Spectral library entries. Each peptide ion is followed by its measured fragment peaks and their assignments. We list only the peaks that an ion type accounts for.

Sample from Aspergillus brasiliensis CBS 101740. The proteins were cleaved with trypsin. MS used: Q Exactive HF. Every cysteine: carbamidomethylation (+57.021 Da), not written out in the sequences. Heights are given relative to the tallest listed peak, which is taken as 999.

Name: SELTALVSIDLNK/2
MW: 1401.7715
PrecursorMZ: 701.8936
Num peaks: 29
129.102 150 y(1)-H2O
147.113 98 y(1)
173.092 76 int. TA
187.144 83 int. LT-CO
189.087 435 a(2)
199.071 53 b(2)-H2O
201.123 53 int. SI
215.139 125 int. LT
217.082 999 b(2)
261.156 247 y(2)
268.165 160 int. LTA-H2O
286.176 126 int. LTA
312.154 50 b(3)-H2O
316.150 142 int. SID
330.165 171 b(3)
374.240 235 y(3)
413.202 97 b(4)-H2O
429.233 52 int. SIDL
431.215 90 b(4)
484.238 188 b(5)-H2O
489.267 205 y(4)
502.251 77 b(5)
597.324 80 b(6)-H2O
602.351 96 y(5)
689.380 592 y(6)
788.450 480 y(7)
901.537 462 y(8)
972.565 371 y(9)
1073.626 338 y(10)
Certainty: high

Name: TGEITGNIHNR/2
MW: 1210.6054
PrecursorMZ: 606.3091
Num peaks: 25
84.045 96 imm E-H2O
86.097 327 imm L/I
102.055 190 imm E
131.081 86 a(2)
159.076 505 b(2)
175.118 247 y(1)
187.071 89 int. GE
197.129 70 int. IT-H2O
215.139 190 int. IT
260.123 71 a(3)
270.108 68 b(3)-H2O
288.118 938 b(3)
289.161 140 y(2)
373.207 74 a(4)
401.205 62 b(4)
406.211 105 y(7)^2+
426.218 214 y(3)
462.754 108 y(8)^2+
539.307 103 y(4)
653.348 100 y(5)
710.368 598 y(6)
794.390 67 y(7)-NH3
811.417 999 y(7)
924.498 311 y(8)
1053.549 81 y(9)
Certainty: high